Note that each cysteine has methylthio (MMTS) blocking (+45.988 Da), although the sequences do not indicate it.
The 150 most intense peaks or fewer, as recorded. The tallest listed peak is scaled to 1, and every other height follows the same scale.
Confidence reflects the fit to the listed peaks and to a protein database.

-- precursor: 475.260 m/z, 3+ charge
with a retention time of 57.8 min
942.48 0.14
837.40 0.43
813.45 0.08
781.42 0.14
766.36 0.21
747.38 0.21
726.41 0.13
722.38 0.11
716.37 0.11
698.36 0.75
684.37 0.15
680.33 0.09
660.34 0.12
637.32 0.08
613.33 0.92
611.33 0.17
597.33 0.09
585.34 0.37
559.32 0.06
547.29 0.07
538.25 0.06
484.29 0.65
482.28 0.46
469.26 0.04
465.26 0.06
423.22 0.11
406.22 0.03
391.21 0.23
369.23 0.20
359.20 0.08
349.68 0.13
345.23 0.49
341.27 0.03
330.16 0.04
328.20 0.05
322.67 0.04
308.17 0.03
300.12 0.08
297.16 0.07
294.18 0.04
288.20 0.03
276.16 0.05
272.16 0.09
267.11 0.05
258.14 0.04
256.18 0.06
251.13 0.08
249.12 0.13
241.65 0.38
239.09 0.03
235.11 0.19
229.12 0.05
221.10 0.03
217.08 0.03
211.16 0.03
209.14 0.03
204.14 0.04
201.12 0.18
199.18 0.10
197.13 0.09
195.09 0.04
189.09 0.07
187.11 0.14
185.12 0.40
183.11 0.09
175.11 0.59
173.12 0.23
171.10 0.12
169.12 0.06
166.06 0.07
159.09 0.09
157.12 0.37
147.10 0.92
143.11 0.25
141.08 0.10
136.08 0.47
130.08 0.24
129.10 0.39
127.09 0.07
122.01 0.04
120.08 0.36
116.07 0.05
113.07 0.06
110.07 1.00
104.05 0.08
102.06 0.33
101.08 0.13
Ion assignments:
288.20  y2 +IR
345.23  y3 +G
482.28  y4 +H
241.65  y4^2+
611.33  y5 +E
698.36  y6 +S
349.68  y6^2+
406.22  y7^2+ +I
423.22  y11^3+
256.18  b2 +RV
484.29  b4 +LD
613.33  b5 +E
726.41  b6 +I
813.45  b7 +S
942.48  b8 +E
328.20  y3-NH3
465.26  y4-NH3
297.16  y5-H2O^2+
680.33  y6-H2O
341.27  a3
585.34  a5
469.26  precursor-H2O^3+
308.17  int. HGI
102.06  imm. E
110.07  imm. H
First choice: RVLDEISEHGIR, probability 99%
PTMs: none
Chemical formula: C60H102N20O20
Explained intensity: 42%
Backbone bonds with an ion: 9 of 11
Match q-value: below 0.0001
From protein: Septin-2 (SEPTIN2, Q5ZMH1)

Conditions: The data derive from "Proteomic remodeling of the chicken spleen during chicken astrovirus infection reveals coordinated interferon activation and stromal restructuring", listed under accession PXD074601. Biological source: Gallus gallus. Sample conditions: strain: specific-pathogen-free White Leghorn; material: spleen; time: 4 days post-infection. Digestion protease: trypsin. Which instrument? Q Exactive.